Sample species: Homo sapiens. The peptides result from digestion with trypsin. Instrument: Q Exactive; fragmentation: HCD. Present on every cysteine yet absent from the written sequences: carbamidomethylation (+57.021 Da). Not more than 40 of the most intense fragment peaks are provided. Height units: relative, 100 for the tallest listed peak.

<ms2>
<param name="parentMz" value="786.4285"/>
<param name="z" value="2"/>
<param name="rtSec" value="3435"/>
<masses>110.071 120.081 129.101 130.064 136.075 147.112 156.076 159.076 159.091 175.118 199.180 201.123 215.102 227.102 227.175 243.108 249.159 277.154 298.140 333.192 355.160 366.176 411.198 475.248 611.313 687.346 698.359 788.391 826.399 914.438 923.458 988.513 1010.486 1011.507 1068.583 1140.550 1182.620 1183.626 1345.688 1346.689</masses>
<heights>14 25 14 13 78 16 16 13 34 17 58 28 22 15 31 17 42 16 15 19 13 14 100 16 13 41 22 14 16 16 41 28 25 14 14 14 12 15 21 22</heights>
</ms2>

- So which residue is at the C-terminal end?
  K (lysine).

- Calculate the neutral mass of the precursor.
  M = (m/z − 1.00728) × 2 = 1570.842 Da.

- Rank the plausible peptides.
    IIYNGTLVHEVWK (almost certain, 99%)

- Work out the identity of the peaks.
  Imm-H (110.07), y1-H2O+ (129.10), Imm-Y (136.08), y1+ (147.11), Imm-W (159.09), a2+ (199.18), b2+ (227.18), y2+ (333.19), internal-VHE (366.18), y5+ (698.36), y9+ (1068.58), y10+ (1182.62), y10+ M+1 (1183.63), y11+ (1345.69), y11+ M+1 (1346.69)